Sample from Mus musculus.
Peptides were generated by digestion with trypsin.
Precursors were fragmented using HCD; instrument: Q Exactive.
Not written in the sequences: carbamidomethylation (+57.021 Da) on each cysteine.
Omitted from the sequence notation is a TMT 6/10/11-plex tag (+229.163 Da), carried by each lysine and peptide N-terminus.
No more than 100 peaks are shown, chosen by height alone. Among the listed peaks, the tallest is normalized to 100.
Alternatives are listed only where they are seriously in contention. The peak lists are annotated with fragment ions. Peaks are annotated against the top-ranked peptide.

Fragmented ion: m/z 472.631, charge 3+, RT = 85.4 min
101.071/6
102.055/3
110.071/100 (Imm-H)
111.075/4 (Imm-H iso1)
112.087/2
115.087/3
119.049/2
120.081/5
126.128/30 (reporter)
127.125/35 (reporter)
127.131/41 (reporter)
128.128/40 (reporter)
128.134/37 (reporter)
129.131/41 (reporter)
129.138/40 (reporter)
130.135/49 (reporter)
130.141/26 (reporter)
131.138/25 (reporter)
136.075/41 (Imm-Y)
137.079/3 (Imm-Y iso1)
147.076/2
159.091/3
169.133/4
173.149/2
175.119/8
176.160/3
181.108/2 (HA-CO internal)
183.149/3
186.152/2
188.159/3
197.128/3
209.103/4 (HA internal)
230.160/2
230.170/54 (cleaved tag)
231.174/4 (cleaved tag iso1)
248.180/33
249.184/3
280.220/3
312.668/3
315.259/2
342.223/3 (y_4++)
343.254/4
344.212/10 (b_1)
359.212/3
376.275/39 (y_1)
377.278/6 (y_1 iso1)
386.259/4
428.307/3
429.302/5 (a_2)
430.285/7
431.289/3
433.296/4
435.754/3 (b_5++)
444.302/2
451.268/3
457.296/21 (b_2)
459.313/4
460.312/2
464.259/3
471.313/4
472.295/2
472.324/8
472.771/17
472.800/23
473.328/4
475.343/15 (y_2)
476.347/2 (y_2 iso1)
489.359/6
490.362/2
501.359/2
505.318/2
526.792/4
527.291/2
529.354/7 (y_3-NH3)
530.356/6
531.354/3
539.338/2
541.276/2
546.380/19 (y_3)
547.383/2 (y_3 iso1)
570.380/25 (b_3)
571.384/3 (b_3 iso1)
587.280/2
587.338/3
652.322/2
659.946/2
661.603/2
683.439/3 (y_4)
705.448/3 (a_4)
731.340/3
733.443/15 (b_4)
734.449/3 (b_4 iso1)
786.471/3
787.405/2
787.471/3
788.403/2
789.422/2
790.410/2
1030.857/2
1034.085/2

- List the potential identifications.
  NIIYHAVK
P(correct): 0.85
Alternative assignments: NILYHAVK (prob. 0.10)
I/L variants: identical fragment masses.